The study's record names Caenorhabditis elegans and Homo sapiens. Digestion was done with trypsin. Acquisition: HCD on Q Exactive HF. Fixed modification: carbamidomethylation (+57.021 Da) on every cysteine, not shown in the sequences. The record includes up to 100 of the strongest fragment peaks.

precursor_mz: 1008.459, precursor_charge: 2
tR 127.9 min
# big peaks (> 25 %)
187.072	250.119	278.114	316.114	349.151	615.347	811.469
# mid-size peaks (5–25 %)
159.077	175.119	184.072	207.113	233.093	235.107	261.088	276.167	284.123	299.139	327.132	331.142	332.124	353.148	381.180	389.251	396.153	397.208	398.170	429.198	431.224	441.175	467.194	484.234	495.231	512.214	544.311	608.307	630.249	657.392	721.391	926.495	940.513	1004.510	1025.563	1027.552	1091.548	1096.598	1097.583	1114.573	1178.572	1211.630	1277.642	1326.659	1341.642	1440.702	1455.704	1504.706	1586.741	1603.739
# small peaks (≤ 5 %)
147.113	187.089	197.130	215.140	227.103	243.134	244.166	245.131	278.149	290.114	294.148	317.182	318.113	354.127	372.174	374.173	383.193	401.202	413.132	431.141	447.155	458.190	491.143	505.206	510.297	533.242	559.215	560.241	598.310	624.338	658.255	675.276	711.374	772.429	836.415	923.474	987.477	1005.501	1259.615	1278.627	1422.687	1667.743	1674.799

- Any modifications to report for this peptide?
  Yes, the peptide is modified: oxidation on M16.

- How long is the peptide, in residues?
  Length: 17 residues.

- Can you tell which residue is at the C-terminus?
  It is lysine (K).

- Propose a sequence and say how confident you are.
  1. NYAYYYSSPADILNSM[+15.9949]K (firm)

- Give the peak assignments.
  y1 at 147.113; a2 at 250.119; b2-NH3 at 261.088; b2 at 278.114; internal-PAD at 284.123; y2 at 294.148; y3-CH4SO at 317.182; b3-H2O at 331.142; b3-NH3 at 332.124; b3 at 349.151; y3 at 381.180; internal-PADI at 397.208; internal-YAY at 398.170; y4-CH4SO at 431.224; b4 at 512.214; y5-CH4SO at 544.311; y5 at 608.307; internal-PADILN at 624.338; y6-CH4SO at 657.392; b5-NH3 at 658.255; b5 at 675.276; y6 at 721.391; y7 at 836.415; y9-CH4SO at 940.513; y9-NH3 at 987.477; y9 at 1004.510; y10 at 1091.548; y11-CH4SO at 1114.573; y11 at 1178.572; y12-CH4SO at 1277.642; y12 at 1341.642; y13-CH4SO at 1440.702; y13 at 1504.706; y15-CH4SO at 1674.799